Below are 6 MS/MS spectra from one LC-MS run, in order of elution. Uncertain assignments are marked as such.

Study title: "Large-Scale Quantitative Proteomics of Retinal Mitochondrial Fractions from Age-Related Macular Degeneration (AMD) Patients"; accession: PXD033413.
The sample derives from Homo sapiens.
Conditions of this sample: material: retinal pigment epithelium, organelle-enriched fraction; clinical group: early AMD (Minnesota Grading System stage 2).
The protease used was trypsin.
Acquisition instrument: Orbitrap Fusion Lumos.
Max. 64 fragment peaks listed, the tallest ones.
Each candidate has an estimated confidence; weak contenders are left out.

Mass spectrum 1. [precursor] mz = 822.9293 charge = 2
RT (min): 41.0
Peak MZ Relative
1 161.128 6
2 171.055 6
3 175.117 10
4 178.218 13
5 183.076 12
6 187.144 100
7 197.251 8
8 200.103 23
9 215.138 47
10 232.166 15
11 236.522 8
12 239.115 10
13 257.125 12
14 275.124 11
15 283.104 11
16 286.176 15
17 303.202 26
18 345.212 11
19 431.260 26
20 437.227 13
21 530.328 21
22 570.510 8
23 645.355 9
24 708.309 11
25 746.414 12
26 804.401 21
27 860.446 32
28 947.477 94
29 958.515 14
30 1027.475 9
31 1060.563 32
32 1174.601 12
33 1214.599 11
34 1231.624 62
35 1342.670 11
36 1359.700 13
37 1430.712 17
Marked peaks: none made
Call: no peptide assigned

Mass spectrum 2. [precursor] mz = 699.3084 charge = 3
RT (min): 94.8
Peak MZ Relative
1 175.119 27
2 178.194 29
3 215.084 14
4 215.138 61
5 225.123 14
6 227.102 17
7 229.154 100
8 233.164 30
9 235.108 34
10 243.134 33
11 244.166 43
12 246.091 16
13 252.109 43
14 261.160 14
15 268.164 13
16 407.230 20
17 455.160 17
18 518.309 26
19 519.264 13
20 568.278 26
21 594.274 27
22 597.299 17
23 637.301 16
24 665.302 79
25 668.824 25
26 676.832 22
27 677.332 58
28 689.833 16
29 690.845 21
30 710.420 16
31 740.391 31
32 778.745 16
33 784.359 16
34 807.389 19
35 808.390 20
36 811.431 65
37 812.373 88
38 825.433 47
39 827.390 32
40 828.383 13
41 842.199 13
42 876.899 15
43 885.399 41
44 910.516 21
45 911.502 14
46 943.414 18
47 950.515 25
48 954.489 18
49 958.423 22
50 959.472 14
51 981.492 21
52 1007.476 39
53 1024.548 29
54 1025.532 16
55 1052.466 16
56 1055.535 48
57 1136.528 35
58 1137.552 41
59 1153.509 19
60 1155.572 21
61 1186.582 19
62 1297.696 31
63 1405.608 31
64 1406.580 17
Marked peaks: 229.15 y2; 808.39 y6; 1052.47 y8; 1153.51 y9; 252.11 b3; 594.27 b6; 665.30 b7; 812.37 b8; 943.41 b9; 710.42 y6-H3PO4; 825.43 y7-H3PO4; 954.49 y8-H3PO4; 1055.54 y9-H3PO4; 1186.58 y10-H3PO4; 885.40 b16-H3PO4²⁺; 637.30 a7
Call: GGHINDAFMTEDERLT(ph)PL, probability 90%
Monoisotopic mass: 2094.9082 Da

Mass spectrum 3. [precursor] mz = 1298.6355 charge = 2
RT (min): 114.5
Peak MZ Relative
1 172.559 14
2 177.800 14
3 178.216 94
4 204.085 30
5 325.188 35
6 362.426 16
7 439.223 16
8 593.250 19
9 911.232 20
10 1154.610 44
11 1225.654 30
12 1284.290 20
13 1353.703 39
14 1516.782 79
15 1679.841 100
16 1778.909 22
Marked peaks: 1154.61 y10; 1225.65 y11; 1353.70 y12; 1516.78 y13; 1679.84 y14; 1778.91 y15; 593.25 b5; 325.19 int. PQV
Call: FTETNPQVYYQASLRPYGVTVY, probability 90%
Monoisotopic mass: 2595.2646 Da

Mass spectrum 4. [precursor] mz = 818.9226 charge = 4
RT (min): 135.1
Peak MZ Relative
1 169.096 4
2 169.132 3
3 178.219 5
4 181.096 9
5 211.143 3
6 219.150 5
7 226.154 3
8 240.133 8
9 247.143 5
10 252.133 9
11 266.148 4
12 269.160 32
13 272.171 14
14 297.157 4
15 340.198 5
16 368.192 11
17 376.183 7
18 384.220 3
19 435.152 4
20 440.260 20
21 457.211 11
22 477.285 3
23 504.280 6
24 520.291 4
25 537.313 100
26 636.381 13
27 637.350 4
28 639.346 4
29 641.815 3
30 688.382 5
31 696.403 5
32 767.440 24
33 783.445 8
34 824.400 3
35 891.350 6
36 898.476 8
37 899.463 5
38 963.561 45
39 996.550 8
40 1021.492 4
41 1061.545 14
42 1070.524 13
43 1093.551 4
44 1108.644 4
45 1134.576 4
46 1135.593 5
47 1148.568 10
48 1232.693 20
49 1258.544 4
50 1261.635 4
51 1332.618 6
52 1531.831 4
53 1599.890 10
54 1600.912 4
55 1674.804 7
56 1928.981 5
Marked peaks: 272.17 y2; 440.26 y4; 537.31 y5; 269.16 y5²⁺; 636.38 y6; 783.45 y7; 898.48 y8; 1070.52 y10; 1332.62 y12; 226.15 b2; 696.40 b8; 767.44 b9; 384.22 b9²⁺; 963.56 b11; 1232.69 b14; 1599.89 b19; 520.29 y5-NH3; 169.10 int. PA; 211.14 int. PL; 219.15 int. FV-CO; 240.13 int. PAA; 247.14 int. FV; 266.15 int. PPA; 297.16 int. PAAG; 368.19 int. PAAGA; 435.15 int. DFGN(deam); 457.21 int. PLMD
Call: KPAAGLSAAPVPTAPAAGAPLMDFGN(deam)DFVPPAPR, probability 40%

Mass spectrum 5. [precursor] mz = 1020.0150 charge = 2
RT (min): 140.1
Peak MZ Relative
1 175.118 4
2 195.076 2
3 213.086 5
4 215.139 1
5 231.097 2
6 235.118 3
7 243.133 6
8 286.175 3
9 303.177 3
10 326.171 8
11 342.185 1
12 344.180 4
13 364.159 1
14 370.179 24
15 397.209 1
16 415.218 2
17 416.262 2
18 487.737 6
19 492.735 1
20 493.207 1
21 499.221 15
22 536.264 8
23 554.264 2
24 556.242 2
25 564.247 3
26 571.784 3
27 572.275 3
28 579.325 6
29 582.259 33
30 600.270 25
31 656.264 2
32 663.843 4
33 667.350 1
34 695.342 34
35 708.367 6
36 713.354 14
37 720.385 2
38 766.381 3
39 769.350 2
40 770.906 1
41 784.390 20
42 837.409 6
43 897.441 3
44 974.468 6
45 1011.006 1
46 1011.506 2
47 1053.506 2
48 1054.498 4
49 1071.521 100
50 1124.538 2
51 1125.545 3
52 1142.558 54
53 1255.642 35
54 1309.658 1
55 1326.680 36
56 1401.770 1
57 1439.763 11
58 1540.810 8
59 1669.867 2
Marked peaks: 175.12 y1; 303.18 y2; 416.26 y3; 579.33 y4; 708.37 y5; 837.41 y6; 974.47 y7; 1071.52 y8; 536.26 y8²⁺; 1142.56 y9; 571.78 y9²⁺; 1255.64 y10; 1326.68 y11; 663.84 y11²⁺; 1439.76 y12; 720.39 y12²⁺; 1540.81 y13; 770.91 y13²⁺; 1669.87 y14; 370.18 b3; 499.22 b4; 600.27 b5; 713.35 b6; 784.39 b7; 1053.51 y8-H2O; 1054.50 y8-NH3; 1124.54 y9-H2O; 1309.66 y11-NH3; 582.26 b5-H2O; 695.34 b6-H2O; 766.38 b7-H2O; 342.19 a3; 572.28 a5; 1011.01 p-H2O²⁺; 1011.51 p-NH3²⁺; 213.09 int. ET-H2O; 215.14 int. TL; 231.10 int. ET; 235.12 int. PH; 243.13 int. LE; 286.18 int. TLA; 326.17 int. LET-H2O; 344.18 int. LET; 364.16 int. PHE; 415.22 int. ETLA; 493.21 int. PHEE; 656.26 int. PHEEY; 769.35 int. PHEEYI
Call: C(pyrocam)LLETLALAPHEEYIQR, probability 70%

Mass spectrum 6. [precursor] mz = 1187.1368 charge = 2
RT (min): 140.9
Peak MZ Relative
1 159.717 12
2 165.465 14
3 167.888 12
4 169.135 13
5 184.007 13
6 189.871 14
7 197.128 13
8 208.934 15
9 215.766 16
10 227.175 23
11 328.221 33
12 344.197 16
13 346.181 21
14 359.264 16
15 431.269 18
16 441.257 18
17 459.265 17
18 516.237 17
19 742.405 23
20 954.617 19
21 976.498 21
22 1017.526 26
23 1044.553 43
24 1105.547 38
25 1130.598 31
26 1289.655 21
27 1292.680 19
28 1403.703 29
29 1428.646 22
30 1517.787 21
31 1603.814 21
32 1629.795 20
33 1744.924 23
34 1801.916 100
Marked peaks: 742.41 y8; 976.50 y10; 1105.55 y11; 1289.66 y13; 1403.70 y14; 1603.81 y16; 1801.92 y18; 1130.60 y22²⁺; 227.18 b2; 328.22 b3; 459.27 b4; 441.26 b4-H2O; 431.27 a4
Call: IITMLPTSINAIEAYSGAN(-nh3)GILK, probability 65%